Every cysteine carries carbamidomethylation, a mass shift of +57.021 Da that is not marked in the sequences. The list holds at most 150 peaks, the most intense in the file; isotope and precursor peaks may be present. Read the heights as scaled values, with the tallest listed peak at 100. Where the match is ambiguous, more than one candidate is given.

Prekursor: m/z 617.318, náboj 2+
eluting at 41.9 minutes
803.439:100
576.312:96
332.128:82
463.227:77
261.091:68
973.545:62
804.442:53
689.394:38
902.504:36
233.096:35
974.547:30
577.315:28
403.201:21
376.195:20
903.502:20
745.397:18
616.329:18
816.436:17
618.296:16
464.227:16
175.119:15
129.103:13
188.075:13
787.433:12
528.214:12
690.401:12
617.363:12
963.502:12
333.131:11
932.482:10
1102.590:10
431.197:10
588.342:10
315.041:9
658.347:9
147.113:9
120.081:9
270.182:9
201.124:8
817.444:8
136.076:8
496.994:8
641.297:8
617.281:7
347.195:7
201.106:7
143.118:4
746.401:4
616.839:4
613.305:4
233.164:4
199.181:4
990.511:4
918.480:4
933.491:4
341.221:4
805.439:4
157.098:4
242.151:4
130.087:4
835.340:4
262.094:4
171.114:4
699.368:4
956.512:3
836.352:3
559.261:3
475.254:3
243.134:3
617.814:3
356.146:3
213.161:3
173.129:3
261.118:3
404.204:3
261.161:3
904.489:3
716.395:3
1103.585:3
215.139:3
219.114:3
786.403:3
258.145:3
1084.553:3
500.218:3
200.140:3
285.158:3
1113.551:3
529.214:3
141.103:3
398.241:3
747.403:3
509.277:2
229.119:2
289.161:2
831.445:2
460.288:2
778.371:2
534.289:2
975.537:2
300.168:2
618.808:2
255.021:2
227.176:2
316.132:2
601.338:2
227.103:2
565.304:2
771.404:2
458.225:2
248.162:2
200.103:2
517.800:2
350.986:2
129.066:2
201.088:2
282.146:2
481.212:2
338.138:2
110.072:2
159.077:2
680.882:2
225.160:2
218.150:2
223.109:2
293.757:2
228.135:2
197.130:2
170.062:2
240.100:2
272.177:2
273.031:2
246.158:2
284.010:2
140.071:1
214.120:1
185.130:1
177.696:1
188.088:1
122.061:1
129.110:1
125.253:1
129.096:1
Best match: MEAVNLLSSNR (99%)
Mods: none | Elemental formula: C50H88N16O18S | Theoretical neutral mass: 1232.6183 Da | Matched intensity: 68% | Bonds covered: 10 of 10 | Taxon: Homo sapiens | Residues whose order the peaks leave open: none
Matched peaks:
803.439 → y7
576.312 → y5
332.128 → b3
463.227 → y4
261.091 → b2
973.545 → y9
804.442 → y7 M+1
689.394 → y6
902.504 → y8
233.096 → a2
974.547 → y9 M+1
577.315 → y5 M+1
403.201 → a4
376.195 → y3
903.502 → y8 M+1
464.227 → y4 M+1
175.119 → y1
528.214 → b5-NH3
690.401 → y6 M+1
333.131 → b3 M+1
1102.590 → y10
431.197 → b4
201.124 → int. LS
641.297 → b6-NH3
143.118 → int. AV-CO
199.181 → int. LL-CO
341.221 → int. NLL
805.439 → y7 M+2
262.094 → b2 M+1
171.114 → int. AV
956.512 → y9-NH3
173.129 → int. LS-CO
404.204 → a4 M+1
1103.585 → y10 M+1
200.140 → int. NL-CO
285.158 → int. AVN
529.214 → b5-NH3 M+1
398.241 → int. AVNL
289.161 → y2
227.176 → int. LL
771.404 → b7
201.088 → int. EA
228.135 → int. NL
214.120 → int. VN

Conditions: Biological source: Homo sapiens. Fragmentation was carried out by HCD.